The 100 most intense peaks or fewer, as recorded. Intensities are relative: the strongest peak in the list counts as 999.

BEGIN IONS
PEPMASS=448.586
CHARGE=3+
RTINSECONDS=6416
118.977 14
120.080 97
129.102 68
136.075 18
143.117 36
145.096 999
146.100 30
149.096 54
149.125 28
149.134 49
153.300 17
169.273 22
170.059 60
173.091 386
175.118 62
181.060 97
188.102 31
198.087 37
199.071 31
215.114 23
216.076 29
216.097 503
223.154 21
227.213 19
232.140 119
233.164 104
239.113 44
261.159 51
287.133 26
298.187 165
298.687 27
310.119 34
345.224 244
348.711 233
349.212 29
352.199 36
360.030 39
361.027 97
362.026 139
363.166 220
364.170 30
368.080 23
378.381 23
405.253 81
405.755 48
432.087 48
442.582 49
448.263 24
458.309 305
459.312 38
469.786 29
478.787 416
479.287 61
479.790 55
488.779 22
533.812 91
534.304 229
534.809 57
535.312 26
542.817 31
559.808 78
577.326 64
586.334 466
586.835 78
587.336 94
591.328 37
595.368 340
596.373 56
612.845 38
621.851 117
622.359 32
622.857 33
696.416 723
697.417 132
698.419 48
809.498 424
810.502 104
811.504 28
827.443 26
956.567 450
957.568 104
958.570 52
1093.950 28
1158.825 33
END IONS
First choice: TASQFITHLLGR
Match confidence: very high, 99%
Formula: C60H98N18O17
Calculated monoisotopic mass: 1342.7357 Da
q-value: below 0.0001
Source protein: AAA+ superfamily ATPase (ABID13_001733, A0A3E2VES8)
Residues: 410-421
Species: Enterocloster citroniae
Order not shown by the fragments: none
Peak identities:
175.118  y_1
232.140  y_2
345.224  y_3
458.309  y_4
595.368  y_5
298.187  y_5++
696.416  y_6
348.711  y_6++
809.498  y_7
405.253  y_7++
956.567  y_8
478.787  y_8++
542.817  y_9++
586.334  y_10++
621.851  y_11++
173.091  b_2
215.114  y_2-NH3
469.786  y_8-H2O++
533.812  y_9-H2O++
534.304  y_9-NH3++
577.326  y_10-H2O++
612.845  y_11-H2O++
145.096  a_2
442.582  prec-H2O+++
188.102  int SQ-CO
198.087  int SQ-H2O
216.097  int SQ
233.164  int FI-CO
239.113  int TH
261.159  int FI
287.133  int ASQ
352.199  int ITH
363.166  int SQF
120.080  F immonium
146.100  a_2 isotope
298.687  y_5++ isotope
349.212  y_6++ isotope
364.170  int SQF isotope
405.755  y_7++ isotope
459.312  y_4 isotope
479.287  y_8++ isotope
479.790  y_8++ 2nd isotope
534.809  y_9-NH3++ isotope
535.312  y_9-NH3++ 2nd isotope
586.835  y_10++ isotope
587.336  y_10++ 2nd isotope
596.373  y_5 isotope
697.417  y_6 isotope
698.419  y_6 2nd isotope
810.502  y_7 isotope
811.504  y_7 2nd isotope
957.568  y_8 isotope
958.570  y_8 2nd isotope

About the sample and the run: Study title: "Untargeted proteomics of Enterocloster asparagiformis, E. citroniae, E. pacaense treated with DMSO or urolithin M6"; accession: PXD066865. Peptides were produced with trypsin as the protease. Mass spectrometer: Orbitrap Fusion.